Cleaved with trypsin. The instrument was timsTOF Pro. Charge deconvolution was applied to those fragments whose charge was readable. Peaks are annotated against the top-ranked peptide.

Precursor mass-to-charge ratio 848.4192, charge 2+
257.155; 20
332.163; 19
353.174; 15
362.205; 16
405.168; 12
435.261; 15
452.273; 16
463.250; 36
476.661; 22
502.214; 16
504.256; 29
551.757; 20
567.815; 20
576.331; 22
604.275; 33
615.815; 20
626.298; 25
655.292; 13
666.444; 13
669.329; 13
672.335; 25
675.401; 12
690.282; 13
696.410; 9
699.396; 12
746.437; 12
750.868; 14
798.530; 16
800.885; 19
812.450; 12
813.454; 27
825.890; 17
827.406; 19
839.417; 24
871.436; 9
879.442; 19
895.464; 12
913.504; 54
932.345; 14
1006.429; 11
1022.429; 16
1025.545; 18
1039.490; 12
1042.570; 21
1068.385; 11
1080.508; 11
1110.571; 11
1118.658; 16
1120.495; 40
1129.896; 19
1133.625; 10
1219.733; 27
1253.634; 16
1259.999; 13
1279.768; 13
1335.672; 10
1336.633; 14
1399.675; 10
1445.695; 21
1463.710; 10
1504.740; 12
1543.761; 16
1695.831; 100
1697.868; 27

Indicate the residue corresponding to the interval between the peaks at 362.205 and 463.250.
The observed gap, 101.045, agrees with the residue mass of threonine (T), 101.048.

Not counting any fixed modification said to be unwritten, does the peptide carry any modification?
Yes (cyclisation to pyroglutamate on the N-terminus).

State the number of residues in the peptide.
Length: 14 residues.

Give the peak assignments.
y3 +QSK = 362.21 | y4 +T = 463.25 | y5 +L = 576.33 | y6 +V = 675.40 | y7 +H = 812.45 | y8 +T = 913.50 | y9 +E = 1042.57 | y11^2 +DW = 672.34 | b9 = 1120.50 | y9-NH3 = 1025.55 | b8-H2O^2 = 502.21 | b9-H2O^2 = 551.76 | b12-NH3 = 1445.70 | prec-H2O^2 = 839.42 | prec = 1695.83

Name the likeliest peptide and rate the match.
[Gln->pyro-Glu]-QIQDWETHVLTQSK, 99%

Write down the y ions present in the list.
y3, y4, y5, y6, y7, y8, y9 and y11.

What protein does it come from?
Outer dynein arm-docking complex subunit 1 (Odad1, Q3UX62), residues 84 to 97.